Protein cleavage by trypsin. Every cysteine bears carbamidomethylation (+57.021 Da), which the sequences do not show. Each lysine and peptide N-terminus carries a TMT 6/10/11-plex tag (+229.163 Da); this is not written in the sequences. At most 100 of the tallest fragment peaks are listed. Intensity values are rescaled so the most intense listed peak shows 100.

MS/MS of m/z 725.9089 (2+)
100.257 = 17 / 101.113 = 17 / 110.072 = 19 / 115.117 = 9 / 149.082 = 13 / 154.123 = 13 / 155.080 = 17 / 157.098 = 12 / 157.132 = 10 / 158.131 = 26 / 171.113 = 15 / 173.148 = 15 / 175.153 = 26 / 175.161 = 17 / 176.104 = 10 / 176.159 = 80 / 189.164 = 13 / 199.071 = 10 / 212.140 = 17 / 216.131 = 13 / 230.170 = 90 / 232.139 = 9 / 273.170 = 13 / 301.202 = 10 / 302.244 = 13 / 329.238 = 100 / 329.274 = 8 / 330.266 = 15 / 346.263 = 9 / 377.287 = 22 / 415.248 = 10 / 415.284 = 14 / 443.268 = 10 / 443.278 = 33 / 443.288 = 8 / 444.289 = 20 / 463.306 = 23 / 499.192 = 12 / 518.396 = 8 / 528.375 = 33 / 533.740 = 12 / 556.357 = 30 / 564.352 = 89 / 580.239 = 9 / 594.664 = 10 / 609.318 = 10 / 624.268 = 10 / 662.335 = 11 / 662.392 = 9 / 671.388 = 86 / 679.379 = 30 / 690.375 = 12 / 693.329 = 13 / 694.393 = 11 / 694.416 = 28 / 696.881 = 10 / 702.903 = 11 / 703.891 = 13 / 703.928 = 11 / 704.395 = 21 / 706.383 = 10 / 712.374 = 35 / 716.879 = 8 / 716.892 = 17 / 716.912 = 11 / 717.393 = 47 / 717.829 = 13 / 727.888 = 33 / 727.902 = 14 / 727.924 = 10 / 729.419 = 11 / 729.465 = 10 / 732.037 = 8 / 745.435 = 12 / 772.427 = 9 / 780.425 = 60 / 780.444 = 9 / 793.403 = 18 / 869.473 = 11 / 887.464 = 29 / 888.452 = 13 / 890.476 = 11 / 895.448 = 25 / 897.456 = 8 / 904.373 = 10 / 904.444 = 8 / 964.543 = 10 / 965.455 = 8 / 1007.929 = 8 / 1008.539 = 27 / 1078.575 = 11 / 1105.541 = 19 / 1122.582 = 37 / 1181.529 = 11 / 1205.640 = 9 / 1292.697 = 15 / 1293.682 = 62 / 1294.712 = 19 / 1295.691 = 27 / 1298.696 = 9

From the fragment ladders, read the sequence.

The precursor ion at m/z 725.9089 carries charge 2+, so its neutral mass is 1449.803 Da.

y ions in order from the C-terminus, measured from water plus a proton (19.018):
y2 463.306: +444.288 = a gap that may be K(+229.16) + S (this step gives no order)
y3 564.352: +101.046 = T
y4 679.379: +115.027 = D
y5 780.425: +101.046 = T
y6 895.448: +115.023 = D
y7 1008.539: +113.091 = L/I
y8 1122.582: +114.043 = N
Interval from the last y ion to the full peptide (MH+): 328.23 = V with the terminal +229.16

b ladder as read from the N-terminus, with a proton (1.007) as the base:
b1 329.238: +328.231 = V with the terminal +229.16
b2 443.278: +114.040 = N
b3 556.357: +113.079 = L/I
b4 671.388: +115.031 = D
b5 772.427: +101.039 = T
b6 887.464: +115.037 = D
Gap between the last b ion and the whole peptide (MH+, less water): 545.34 = a gap of unknown composition

Putting the steps together: VNLDTDT<gap 444.288>. This is not a full sequence. Leu and Ile weigh the same, so both are written L.

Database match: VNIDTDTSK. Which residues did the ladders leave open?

- SK[TMT6plex]: calculated 444.290, observed 444.288
Total: 1449.808 Da calculated, 1449.803 Da from the precursor.

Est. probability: 99%
Fragment annotation: {"230.170": "intact tag", "329.238": "b(1)", "415.284": "a(2)", "443.278": "b(2)", "463.306": "y(2)", "528.375": "a(3)", "556.357": "b(3)", "564.352": "y(3)", "671.388": "b(4)", "679.379": "y(4)", "716.912": "p-H2O^2+", "717.393": "p-NH3^2+", "772.427": "b(5)", "780.425": "y(5)", "887.464": "b(6)", "895.448": "y(6)", "1008.539": "y(7)", "1105.541": "y(8)-NH3", "1122.582": "y(8)"}